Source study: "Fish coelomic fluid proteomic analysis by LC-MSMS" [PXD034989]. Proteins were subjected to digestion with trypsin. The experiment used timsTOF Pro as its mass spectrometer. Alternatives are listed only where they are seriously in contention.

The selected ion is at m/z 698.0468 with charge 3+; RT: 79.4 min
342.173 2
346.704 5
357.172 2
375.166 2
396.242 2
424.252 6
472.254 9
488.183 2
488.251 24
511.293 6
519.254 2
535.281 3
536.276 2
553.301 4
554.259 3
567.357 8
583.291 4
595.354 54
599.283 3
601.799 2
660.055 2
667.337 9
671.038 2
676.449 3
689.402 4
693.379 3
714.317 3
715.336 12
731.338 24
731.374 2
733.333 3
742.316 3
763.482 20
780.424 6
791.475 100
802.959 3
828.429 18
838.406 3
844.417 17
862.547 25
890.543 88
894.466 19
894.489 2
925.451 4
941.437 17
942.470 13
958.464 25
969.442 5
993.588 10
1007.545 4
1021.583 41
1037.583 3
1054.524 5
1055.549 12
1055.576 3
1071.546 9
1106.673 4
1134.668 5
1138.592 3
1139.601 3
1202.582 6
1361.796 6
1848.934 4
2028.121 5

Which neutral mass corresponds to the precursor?
That works out to 2091.119 Da: (m/z − 1.00728) × 3.

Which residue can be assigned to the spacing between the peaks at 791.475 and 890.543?
The spacing comes out at 99.068. That corresponds to valine (V), residue mass 99.068.

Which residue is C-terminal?
K (lysine).

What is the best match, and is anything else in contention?
DLRPIPVVMINLNEPM[+15.9949]PK 0.99

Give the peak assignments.
ion	m/z
b(6)++	346.704
y(6)-H2O++	357.172
b(7)++	396.242
y(4)-CH4SO	424.252
MINL internal	472.254
NEPM[+15.9949] internal	488.183
y(4)	488.251
b(9)++	511.293
y(9)++	536.276
y(5)-CH4SO	553.301
a(5)	567.357
b(5)	595.354
y(5)-H2O	599.283
y(10)++	601.799
y(6)-CH4SO	667.337
y(6)-NH3	714.317
y(6)	731.338
a(7)	763.482
y(7)-CH4SO	780.424
b(7)	791.475
y(7)	844.417
a(8)	862.547
b(8)	890.543
y(8)-CH4SO	894.466
y(8)-NH3	941.437
y(8)	958.464
a(9)	993.588
y(9)-CH4SO	1007.545
b(9)	1021.583
y(9)-NH3	1054.524
y(9)	1071.546
a(10)	1106.673
b(10)	1134.668
y(10)-CH4SO	1138.592
y(10)-CH4SO iso1	1139.601
y(10)	1202.582
b(12)	1361.796

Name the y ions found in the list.
y4, y6, y7, y8, y9 and y10.

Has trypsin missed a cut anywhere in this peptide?
Zero.

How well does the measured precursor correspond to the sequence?
m/z calculated: 698.0480. Resulting error: -1.7 ppm.

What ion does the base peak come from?
The peak at m/z 791.475 is assigned to b(7), which represents the first 7 residues (DLRPIPV), charge 1+.